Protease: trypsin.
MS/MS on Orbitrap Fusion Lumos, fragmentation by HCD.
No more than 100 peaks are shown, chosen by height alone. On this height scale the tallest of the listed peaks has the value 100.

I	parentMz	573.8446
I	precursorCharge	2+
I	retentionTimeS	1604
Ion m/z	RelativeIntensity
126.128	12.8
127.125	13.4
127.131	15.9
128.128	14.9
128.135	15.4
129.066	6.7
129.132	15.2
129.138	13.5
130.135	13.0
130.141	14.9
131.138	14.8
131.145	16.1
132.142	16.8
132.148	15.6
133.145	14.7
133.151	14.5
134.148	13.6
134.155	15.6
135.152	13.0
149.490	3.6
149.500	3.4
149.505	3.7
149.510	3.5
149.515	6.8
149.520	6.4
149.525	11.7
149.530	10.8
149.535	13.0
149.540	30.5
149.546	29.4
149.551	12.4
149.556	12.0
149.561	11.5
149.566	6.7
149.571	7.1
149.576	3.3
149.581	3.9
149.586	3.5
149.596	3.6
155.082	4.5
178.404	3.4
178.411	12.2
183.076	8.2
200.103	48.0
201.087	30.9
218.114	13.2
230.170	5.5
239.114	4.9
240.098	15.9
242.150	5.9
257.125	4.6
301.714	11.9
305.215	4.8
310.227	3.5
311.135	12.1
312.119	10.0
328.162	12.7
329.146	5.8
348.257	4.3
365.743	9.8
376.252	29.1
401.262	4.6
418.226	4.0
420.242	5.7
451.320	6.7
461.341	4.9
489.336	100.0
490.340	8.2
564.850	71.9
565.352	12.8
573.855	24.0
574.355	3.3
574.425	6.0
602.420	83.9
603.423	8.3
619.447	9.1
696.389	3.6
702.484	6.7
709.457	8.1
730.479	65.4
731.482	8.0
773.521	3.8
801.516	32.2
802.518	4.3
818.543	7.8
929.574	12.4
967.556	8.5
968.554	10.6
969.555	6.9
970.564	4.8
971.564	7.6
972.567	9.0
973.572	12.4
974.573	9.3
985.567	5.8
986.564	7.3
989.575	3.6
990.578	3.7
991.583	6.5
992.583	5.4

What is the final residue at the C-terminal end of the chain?
That is alanine (A).

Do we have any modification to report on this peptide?
Yes, the peptide is modified: a TMTpro tag on the N-terminus.

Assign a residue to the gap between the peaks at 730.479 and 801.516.
Between the peaks lies a gap of 71.037, matching alanine (A), for which the residue mass is 71.037.

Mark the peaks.
y2 +QA 218.114; b1 +[+304.2071]-A 376.252; b2 +L 489.336; b3 +L 602.420; b4 +Q 730.479; b5 +A 801.516; b6 +Q 929.574; y2-H2O 200.103; y2-NH3 201.087; y3-H2O 328.162; y3-NH3 329.146; a1 348.257; a2 461.341; a4 702.484; a5 773.521; int LQ 242.150; int QQ 257.125; intact tag 305.215; reporter 126.128; reporter 127.125; reporter 127.131; reporter 128.128; reporter 128.135; reporter 129.132; reporter 129.138; reporter 130.135; reporter 130.141; reporter 131.138; reporter 131.145; reporter 132.142; reporter 132.148; reporter 133.145; reporter 133.151; reporter 134.148; reporter 134.155; reporter 135.152; b2 iso1 490.340; b3 iso1 603.423; b4 iso1 731.482; b5 iso1 802.518

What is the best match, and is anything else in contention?
[+304.2071]-ALLQAQQA
Chance of being right: 95%

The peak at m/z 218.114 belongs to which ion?
m/z 218.114 = y2; the last 2 residues (QA), charge 1+.

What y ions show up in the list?
y2.

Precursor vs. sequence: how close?
Theoretical m/z = 573.8437, thus error = +1.5 ppm.